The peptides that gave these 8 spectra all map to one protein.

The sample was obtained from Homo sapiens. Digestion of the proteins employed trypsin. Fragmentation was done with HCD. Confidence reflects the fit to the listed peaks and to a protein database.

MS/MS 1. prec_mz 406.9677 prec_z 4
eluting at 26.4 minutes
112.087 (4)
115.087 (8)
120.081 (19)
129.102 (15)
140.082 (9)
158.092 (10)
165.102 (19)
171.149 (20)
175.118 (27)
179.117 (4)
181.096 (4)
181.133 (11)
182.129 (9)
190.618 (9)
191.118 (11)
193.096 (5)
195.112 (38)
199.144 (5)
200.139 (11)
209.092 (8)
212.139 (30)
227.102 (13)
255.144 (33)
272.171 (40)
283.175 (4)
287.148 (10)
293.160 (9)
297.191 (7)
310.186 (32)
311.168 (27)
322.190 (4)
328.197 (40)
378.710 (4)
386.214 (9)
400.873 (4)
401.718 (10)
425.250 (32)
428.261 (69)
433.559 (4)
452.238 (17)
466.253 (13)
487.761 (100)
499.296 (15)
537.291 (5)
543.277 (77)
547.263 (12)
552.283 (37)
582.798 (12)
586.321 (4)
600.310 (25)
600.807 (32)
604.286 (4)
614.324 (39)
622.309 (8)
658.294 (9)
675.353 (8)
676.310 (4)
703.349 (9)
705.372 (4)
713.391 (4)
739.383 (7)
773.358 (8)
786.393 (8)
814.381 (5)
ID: KAQPPQ[+0.9840]AFRGDGVPR
Confidence: 99%
Ion assignments: y1 +R = 175.12; y2 +P = 272.17; y4 +GV = 428.26; y6 +GD = 600.31; y7²⁺ +R = 378.71; y8²⁺ +F = 452.24; y9²⁺ +A = 487.76; y10²⁺ +Q[+0.9840] = 552.28; y11²⁺ +P = 600.81; y11³⁺ = 400.87; b2 +KA = 200.14; b3 +Q = 328.20; b4 +P = 425.25; y1-NH3 = 158.09; y2-NH3 = 255.14; y7-NH3 = 739.38; y10-H2O²⁺ = 543.28; b2-H2O = 182.13; b3-H2O = 310.19; b3-NH3 = 311.17; PP internal = 195.11; PQ[+0.9840] internal = 227.10; imm R-NH3 = 112.09; imm F = 120.08

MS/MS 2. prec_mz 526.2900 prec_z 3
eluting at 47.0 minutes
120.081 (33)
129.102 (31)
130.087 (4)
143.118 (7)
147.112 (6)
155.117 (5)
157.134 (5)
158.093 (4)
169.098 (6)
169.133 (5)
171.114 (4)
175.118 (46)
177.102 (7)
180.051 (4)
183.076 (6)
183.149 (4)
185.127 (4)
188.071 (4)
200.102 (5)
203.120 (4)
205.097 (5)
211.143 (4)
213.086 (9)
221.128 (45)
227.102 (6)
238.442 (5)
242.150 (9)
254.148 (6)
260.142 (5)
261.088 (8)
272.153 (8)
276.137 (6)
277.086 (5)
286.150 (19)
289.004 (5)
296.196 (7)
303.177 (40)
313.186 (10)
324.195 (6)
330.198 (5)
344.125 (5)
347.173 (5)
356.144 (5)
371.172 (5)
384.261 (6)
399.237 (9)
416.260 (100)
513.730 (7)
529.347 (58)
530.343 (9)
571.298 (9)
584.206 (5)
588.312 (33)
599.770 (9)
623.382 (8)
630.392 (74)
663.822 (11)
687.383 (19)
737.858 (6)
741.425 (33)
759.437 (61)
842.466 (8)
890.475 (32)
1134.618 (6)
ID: M[+15.9949]KLQAVMETLLQR
Confidence: 98%
Ion assignments: y1 +R = 175.12; y2 +Q = 303.18; y3 +L = 416.26; y4 +L = 529.35; y5 +T = 630.39; y6 +E = 759.44; y7 +M = 890.48; b2 +M[+15.9949]K = 276.14; b5 +LQA = 588.31; b6 +V = 687.38; y1-NH3 = 158.09; y2-NH3 = 286.15; y3-NH3 = 399.24; y6-H2O = 741.43; b6-CH4SO = 623.38; AV-CO internal = 143.12; AV internal = 171.11; QA internal = 200.10; LQ internal = 242.15; ME internal = 261.09; LQA internal = 313.19

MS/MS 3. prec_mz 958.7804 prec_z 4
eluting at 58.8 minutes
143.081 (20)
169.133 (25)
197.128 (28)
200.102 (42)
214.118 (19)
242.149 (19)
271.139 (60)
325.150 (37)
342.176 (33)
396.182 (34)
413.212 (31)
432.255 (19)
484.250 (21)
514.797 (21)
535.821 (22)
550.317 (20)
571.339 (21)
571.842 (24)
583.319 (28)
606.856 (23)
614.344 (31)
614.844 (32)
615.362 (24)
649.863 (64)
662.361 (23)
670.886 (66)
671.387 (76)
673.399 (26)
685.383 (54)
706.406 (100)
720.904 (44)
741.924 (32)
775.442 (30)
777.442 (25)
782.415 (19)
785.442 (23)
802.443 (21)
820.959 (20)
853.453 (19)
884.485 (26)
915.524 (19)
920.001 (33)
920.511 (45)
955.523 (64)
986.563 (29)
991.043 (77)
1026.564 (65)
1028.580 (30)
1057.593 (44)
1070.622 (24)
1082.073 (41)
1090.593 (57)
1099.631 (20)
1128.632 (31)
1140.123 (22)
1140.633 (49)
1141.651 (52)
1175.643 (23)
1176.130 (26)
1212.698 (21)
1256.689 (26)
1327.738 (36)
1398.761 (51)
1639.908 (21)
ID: LPVSLAGHPVVAAQAAAVQAAAAQAAVAAQAAALEQLREK
Confidence: 99%
Ion assignments: y3 +REK = 432.26; y5 +QL = 673.40; y6 +E = 802.44; y7 +L = 915.52; y8 +A = 986.56; y9 +A = 1057.59; y10 +A = 1128.63; y11 +Q = 1256.69; y12 +A = 1327.74; y13 +A = 1398.76; y16 +AAV = 1639.91; y17²⁺ +Q = 884.49; y18²⁺ +A = 920.00; y19²⁺ +A = 955.52; y20²⁺ +A = 991.04; y21²⁺ +A = 1026.56; y22²⁺ +Q = 1090.59; y23²⁺ +V = 1140.12; y24²⁺ +A = 1175.64; b8 = 775.44; b11 +PVV = 1070.62; b11²⁺ = 535.82; b12²⁺ +A = 571.34; b13 +A = 1212.70; b13²⁺ = 606.86; b14²⁺ +Q = 670.89; b15²⁺ +A = 706.41; b16²⁺ +A = 741.92; b17²⁺ +A = 777.44; y22-NH3²⁺ = 1082.07; AA internal = 143.08; PV-CO internal = 169.13; PV internal = 197.13; AQ internal = 200.10; AAA internal = 214.12; QL internal = 242.15; AAQ internal = 271.14; AAQA internal = 342.18; b12²⁺+i = 571.84; b14²⁺+i = 671.39; y23²⁺+i = 1140.63

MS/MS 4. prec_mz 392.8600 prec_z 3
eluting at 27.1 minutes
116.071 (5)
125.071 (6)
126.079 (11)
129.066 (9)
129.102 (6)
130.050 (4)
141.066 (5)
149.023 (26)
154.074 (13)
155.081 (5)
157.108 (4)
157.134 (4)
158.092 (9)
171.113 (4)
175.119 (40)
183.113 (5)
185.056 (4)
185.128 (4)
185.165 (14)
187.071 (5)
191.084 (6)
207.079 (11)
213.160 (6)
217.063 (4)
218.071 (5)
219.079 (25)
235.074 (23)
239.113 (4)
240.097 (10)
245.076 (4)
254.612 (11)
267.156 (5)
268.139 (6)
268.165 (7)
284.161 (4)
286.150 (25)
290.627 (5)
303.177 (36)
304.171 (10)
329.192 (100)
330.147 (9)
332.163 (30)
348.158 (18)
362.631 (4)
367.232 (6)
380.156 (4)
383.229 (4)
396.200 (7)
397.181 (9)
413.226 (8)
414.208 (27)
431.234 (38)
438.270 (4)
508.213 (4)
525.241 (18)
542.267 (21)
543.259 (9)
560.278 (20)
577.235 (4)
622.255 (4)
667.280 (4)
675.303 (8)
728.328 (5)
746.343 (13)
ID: M[+15.9949]ALVADEQQR
Confidence: 99%
Ion assignments: y1 +R = 175.12; y2 +Q = 303.18; y4 +EQ = 560.28; y5 +D = 675.30; b2 +M[+15.9949]A = 219.08; b3 +L = 332.16; b4 +V = 431.23; b7 +ADE = 746.34; y1-H2O = 157.11; y1-NH3 = 158.09; y2-NH3 = 286.15; y3-H2O = 413.23; y3-NH3 = 414.21; y4-H2O = 542.27; b2-CH4SO = 155.08; b3-CH4SO = 268.17; b4-CH4SO = 367.23; b5-CH4SO = 438.27; b7-H2O = 728.33; a2 = 191.08; a3 = 304.17; AL-CO internal = 157.13; VA internal = 171.11; AL internal = 185.13; LV-CO internal = 185.17; AD internal = 187.07; LV internal = 213.16; DE internal = 245.08

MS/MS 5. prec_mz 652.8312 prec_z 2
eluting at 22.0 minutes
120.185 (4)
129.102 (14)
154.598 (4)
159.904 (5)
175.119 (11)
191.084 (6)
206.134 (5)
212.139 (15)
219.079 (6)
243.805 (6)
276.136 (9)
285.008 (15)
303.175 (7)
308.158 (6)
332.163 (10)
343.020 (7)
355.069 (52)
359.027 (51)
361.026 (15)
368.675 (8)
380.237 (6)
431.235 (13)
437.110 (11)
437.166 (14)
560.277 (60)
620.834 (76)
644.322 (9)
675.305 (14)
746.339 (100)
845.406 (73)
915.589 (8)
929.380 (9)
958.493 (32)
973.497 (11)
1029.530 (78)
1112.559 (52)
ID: KM[+15.9949]ALVADEQQR
Confidence: 99%
Ion assignments: y1 +R = 175.12; y2 +Q = 303.18; y3 +Q = 431.24; y4 +E = 560.28; y5 +D = 675.31; y6 +A = 746.34; y7 +V = 845.41; y8 +L = 958.49; y9 +A = 1029.53; b2 +KM[+15.9949] = 276.14; y10-CH4SO = 1112.56; b2-CH4SO = 212.14; precursor-CH4SO²⁺ = 620.83; precursor-NH3²⁺ = 644.32; M[+15.9949]A-CO internal = 191.08; M[+15.9949]A internal = 219.08; M[+15.9949]AL internal = 332.16

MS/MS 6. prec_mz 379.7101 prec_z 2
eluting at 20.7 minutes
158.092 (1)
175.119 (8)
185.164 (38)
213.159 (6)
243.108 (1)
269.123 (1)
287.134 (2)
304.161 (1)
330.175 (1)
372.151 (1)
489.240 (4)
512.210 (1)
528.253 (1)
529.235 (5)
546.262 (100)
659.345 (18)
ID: VLGGQER
Confidence: 99%
Ion assignments: y1 +R = 175.12; y2 +E = 304.16; y4 +GQ = 489.24; y5 +G = 546.26; y6 +L = 659.35; y6²⁺ = 330.18; b2 +VL = 213.16; y1-NH3 = 158.09; y2-NH3 = 287.13; y5-H2O = 528.25; y5-NH3 = 529.24; a2 = 185.16; GGQ internal = 243.11; GGQE internal = 372.15

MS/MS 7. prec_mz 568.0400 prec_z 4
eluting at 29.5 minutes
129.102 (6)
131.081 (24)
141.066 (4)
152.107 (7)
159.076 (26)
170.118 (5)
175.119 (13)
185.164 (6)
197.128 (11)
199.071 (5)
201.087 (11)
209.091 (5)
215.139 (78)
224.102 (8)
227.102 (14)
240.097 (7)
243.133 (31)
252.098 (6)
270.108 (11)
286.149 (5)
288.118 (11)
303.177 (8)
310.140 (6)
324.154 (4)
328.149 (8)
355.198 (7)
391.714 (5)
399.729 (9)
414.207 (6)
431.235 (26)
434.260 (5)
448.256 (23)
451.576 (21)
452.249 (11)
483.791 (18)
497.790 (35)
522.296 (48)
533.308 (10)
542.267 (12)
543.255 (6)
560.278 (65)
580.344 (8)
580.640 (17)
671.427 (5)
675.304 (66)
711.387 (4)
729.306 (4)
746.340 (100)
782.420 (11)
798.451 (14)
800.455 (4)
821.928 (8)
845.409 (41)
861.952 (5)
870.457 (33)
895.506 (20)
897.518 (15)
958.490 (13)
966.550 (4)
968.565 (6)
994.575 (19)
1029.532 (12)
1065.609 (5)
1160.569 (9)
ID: LESAEPPEKKMALVADEQQR
Confidence: 99%
Ion assignments: y1 +R = 175.12; y2 +Q = 303.18; y3 +Q = 431.24; y4 +E = 560.28; y5 +D = 675.30; y6 +A = 746.34; y7 +V = 845.41; y8 +L = 958.49; y9 +A = 1029.53; y10 +M = 1160.57; y14²⁺ = 821.93; y15²⁺ +P = 870.46; y15³⁺ = 580.64; b2 +LE = 243.13; y2-NH3 = 286.15; y4-H2O = 542.27; y4-NH3 = 543.26; a2 = 215.14; SA-CO internal = 131.08; SA-H2O internal = 141.07; SA internal = 159.08; AE internal = 201.09; EP-H2O internal = 209.09; EP internal = 227.10; ESA-H2O internal = 270.11; ESA internal = 288.12; EPP internal = 324.15; PEK internal = 355.20; PPEK internal = 452.25; PPEKK internal = 580.34; PPEKKM internal = 711.39

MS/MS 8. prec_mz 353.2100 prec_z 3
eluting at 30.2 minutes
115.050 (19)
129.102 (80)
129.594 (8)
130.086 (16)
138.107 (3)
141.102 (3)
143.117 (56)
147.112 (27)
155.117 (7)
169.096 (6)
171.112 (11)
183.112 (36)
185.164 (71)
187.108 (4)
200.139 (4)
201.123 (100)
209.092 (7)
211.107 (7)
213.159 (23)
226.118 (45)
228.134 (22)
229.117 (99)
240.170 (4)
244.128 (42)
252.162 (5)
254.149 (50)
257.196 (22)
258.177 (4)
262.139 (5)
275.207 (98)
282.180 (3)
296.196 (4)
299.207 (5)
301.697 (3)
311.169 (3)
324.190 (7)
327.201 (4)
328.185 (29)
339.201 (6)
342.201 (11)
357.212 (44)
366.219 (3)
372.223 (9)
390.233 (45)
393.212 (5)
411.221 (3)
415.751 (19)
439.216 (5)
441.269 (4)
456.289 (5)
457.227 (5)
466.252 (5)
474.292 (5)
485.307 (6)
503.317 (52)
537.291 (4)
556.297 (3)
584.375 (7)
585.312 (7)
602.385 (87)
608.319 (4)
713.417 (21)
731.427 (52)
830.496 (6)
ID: GGLVEVIN[+0.9840]KK
Confidence: 90%
Ion assignments: y1 +K = 147.11; y2 +K = 275.21; y2²⁺ = 138.11; y3 +N[+0.9840] = 390.23; y4 +I = 503.32; y4²⁺ = 252.16; y5 +V = 602.39; y5²⁺ = 301.70; y6 +E = 731.43; y6²⁺ = 366.22; y7 +V = 830.50; y7²⁺ = 415.75; b2 +GG = 115.05; b3 +L = 228.13; b4 +V = 327.20; y1-H2O = 129.10; y1-NH3 = 130.09; y2-H2O = 257.20; y2-NH3 = 258.18; y2-NH3²⁺ = 129.59; y3-H2O = 372.22; y3-NH3²⁺ = 187.11; y4-H2O = 485.31; y6-H2O = 713.42; y6-H2O²⁺ = 357.21; a3 = 200.14; a4 = 299.21; GL-CO internal = 143.12; GL internal = 171.11; LV-CO internal = 185.16; VE-CO internal = 201.12; VE-H2O internal = 211.11; LV internal = 213.16; VE internal = 229.12; N[+0.9840]K internal = 244.13; LVE-H2O internal = 324.19; VEV internal = 328.19; LVE internal = 342.20; LVEV internal = 441.27; EVIN[+0.9840] internal = 457.23

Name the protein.
AT-rich interactive domain-containing protein 3A (ARID3A, Q99856).

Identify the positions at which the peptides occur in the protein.
MKLQAVMETLLQR (1-13), KAQPPQAFRGDGVPR (176-190), VLGGQER (191-197), GGLVEVINKK (283-292), LPVSLAGHPVVAAQAAAVQAAAAQAAVAAQAAALEQLREK (413-452), LESAEPPEKKMALVADEQQR (453-472), KMALVADEQQR (462-472), MALVADEQQR (463-472).

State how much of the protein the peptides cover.
Coverage by residue: 105 of 593 (18%).